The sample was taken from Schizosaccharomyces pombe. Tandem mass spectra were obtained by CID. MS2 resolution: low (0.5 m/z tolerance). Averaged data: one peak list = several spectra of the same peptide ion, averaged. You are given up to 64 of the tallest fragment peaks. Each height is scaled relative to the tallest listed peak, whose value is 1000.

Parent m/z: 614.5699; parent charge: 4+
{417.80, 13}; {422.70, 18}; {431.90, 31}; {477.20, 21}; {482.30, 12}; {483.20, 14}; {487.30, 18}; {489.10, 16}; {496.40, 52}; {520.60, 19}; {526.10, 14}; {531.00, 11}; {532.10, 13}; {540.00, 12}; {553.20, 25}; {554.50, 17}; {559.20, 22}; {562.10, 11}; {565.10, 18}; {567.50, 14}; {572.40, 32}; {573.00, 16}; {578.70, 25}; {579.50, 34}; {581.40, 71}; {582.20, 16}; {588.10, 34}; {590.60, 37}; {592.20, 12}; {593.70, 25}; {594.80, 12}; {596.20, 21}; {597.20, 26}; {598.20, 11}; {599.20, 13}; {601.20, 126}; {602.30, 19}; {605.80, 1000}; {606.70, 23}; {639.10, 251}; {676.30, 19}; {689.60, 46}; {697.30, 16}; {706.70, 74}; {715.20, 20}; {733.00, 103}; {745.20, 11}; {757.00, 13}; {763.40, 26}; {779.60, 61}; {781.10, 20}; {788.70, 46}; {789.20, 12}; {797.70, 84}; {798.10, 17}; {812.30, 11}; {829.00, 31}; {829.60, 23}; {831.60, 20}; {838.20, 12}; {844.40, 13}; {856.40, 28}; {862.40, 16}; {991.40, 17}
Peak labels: 601.20 is y10-H2O^2+ or y5-H2O; 639.10 is y11^2+; 689.60 is y12^2+; 733.00 is y13^2+ or b19^3+; 763.40 is b6; 797.70 is y14^2+; 831.60 is y7
Best match: DHYLFSVESTGIM[Oxidation]KPDVLFIK
P(correct): 90%
Modifications: oxidation on M13
Molecular formula: C114H175N25O33S
Intensity explained: 23%
Bond coverage: 5 of 20
Source protein: DNA-directed RNA polymerases I and III subunit RPAC1 (rpc40, O94616)
Organism: Schizosaccharomyces pombe